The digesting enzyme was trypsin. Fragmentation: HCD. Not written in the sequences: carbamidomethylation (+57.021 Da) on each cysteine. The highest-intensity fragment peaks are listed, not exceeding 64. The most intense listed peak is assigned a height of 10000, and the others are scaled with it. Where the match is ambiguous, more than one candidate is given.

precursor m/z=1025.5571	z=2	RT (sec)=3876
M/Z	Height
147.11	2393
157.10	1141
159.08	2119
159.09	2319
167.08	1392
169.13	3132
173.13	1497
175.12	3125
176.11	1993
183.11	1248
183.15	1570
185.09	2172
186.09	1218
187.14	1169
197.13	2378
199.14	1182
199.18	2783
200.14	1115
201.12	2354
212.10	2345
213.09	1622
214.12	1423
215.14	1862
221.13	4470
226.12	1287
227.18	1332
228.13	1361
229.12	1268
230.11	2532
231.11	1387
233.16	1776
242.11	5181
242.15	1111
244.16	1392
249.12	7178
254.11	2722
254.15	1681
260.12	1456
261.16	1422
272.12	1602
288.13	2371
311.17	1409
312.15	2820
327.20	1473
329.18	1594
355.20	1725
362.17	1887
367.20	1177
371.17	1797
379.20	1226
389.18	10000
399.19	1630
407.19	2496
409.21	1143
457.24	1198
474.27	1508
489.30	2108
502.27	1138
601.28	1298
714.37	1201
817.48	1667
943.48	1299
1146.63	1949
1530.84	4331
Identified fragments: 147.11 y1, 221.13 a2, 231.11 b2-H2O, 242.11 int(TGT-H2O), 249.12 b2, 254.11 int(PSS-H2O), 260.12 int(TGT), 272.12 int(PSS), 288.13 b3-H2O, 311.17 int(TQV-H2O), 329.18 int(TQV), 379.20 a4, 389.18 b4-H2O, 407.19 b4, 457.24 int(QVTQ), 489.30 y4, 502.27 b5-H2O, 601.28 int(PSSISE), 817.48 y7, 1146.63 y10, 1530.84 y14
Potential peptides:
#1 FTGTIPSSISELTQVTQLK	0.90
Theoretical neutral mass: 2049.0994 Da
Precursor mass error: +0.1 ppm
Matched intensity: 44%
Measured neutral mass: 2049.100 Da